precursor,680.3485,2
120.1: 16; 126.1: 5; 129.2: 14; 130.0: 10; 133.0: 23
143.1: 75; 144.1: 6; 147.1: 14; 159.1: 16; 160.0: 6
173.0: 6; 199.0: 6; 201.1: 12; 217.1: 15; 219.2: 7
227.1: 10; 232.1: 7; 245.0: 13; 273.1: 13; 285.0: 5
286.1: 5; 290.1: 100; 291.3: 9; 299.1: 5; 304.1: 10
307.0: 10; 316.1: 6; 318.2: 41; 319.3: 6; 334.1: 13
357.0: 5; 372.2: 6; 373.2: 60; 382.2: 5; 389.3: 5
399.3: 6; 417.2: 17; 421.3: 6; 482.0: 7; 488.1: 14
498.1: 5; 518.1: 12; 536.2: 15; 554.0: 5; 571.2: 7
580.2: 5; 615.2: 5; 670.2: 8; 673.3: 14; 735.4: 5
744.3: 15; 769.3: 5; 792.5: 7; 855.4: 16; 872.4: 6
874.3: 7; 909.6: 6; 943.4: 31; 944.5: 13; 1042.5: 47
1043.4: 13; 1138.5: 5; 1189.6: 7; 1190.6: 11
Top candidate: [Carbamidomethyl]-LFVAQAGGADPEK (prob. 0.60)
Labelled peaks: imm(F) 120.1, a1 143.1, y1 147.1, a2 290.1, b2 318.2, y3 373.2, a3 389.3, b3-H2O 399.3, b3 417.2, y4 or b4 488.1, b6-NH3 670.2, y7 673.3, y8 744.3, b9-NH3 or y9-NH3 855.4, y10 943.4, y10 13C 944.5, y11 1042.5, y11 13C 1043.4, y12 1189.6

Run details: Enzyme used for proteolysis: trypsin. Fragmentation | HCD. Fragment tolerance: 0.5 m/z.